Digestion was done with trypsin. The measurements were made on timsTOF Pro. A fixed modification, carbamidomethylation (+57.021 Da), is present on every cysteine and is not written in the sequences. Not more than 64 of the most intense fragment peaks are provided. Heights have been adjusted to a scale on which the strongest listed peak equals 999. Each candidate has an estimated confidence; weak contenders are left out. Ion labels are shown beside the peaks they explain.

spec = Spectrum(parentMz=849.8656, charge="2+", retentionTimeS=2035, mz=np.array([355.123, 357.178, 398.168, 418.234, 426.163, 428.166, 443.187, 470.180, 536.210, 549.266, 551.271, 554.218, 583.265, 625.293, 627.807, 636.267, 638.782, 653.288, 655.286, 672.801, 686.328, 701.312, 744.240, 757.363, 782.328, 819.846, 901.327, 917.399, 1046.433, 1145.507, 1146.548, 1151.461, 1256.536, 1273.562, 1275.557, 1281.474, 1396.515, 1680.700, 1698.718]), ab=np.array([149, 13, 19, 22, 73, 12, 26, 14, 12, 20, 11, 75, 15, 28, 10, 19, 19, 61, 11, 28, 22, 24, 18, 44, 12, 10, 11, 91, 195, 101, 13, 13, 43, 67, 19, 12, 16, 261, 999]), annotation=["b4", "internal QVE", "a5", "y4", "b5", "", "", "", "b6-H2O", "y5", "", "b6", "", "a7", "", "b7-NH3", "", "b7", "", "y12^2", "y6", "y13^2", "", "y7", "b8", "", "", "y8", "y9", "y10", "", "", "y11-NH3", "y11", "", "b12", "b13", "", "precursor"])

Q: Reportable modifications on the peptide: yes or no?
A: Affirmative: cyclisation to pyroglutamate on the N-terminus.

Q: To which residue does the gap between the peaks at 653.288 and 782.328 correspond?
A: The difference is 129.040, which corresponds to glutamate (E), residue mass 129.043.

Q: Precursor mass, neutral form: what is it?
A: 1697.717 Da, obtained as 2 × (m/z − 1.00728).

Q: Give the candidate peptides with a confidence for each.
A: [-17.0265]-QGEGAQVECAHMDGVK (secure, 99%)

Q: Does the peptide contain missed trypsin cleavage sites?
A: None present.

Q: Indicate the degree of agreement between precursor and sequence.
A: Against the calculated m/z of 849.8642, the error is +1.7 ppm.